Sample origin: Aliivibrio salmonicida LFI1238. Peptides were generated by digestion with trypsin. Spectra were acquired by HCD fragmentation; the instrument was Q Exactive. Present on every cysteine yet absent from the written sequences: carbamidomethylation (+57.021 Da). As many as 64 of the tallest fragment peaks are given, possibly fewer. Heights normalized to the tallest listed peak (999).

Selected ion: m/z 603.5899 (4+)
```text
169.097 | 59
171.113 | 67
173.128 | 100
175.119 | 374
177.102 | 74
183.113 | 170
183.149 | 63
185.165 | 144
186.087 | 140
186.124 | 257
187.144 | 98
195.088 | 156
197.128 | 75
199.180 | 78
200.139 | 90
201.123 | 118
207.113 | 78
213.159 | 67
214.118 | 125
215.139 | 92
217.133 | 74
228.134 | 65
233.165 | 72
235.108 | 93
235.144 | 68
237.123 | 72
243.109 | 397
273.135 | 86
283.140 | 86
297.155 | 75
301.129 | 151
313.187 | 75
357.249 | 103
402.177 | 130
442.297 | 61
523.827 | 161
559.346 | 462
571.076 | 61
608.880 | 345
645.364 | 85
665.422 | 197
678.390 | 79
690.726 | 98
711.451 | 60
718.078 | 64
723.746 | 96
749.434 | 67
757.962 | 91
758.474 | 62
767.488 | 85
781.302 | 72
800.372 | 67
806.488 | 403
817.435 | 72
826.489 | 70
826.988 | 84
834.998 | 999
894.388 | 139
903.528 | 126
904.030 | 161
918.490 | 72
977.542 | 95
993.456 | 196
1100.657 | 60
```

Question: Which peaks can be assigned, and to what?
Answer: 175.119 [y1], 442.297 [y7^2+], 523.827 [y8^2+], 559.346 [y9^2+], 608.880 [y10^2+], 665.422 [y11^2+], 757.962 [y13^2+], 806.488 [y14^2+], 834.998 [y15^2+], 903.528 [y16^2+], 690.726 [y18^3+], 723.746 [y19^3+], 243.109 [b3], 800.372 [b8], 767.488 [y6-NH3], 1100.657 [y9-NH3], 826.489 [y15-NH3^2+], 918.490 [b18-H2O^2+], 171.113 [int(VA)], 173.128 [int(VT-CO)], 183.113 [int(VT-H2O)], 185.165 [int(LV-CO)], 186.087 [int(GQ)], 195.088 [int(HG)], 200.139 [int(QV-CO)], 201.123 [int(VT)], 207.113 [int(AY-CO)], 213.159 [int(LV)], 228.134 [int(QV)], 235.108 [int(AY)], 273.135 [int(YH-CO)], 283.140 [int(PGQ)], 301.129 [int(YH)], 402.177 [int(TYH)], 826.988 [y15-NH3^2+ M+1], 904.030 [y16^2+ M+1]

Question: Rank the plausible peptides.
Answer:
- GGQVTYHGPGQLVAYVLINLRR - firm

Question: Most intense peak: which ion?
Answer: The peak at m/z 834.998 comes from y15^2+, that is, the last 15 residues (GPGQLVAYVLINLRR), charge 2+.

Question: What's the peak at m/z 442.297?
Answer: The identity of the m/z 442.297 peak is y7^2+: the last 7 residues (VLINLRR), charge 2+.

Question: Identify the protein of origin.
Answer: Octanoyltransferase (lipB, B6EIF4), residues 74 to 95.

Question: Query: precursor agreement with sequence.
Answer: +3.0 ppm, based on a calculated m/z of 603.5881.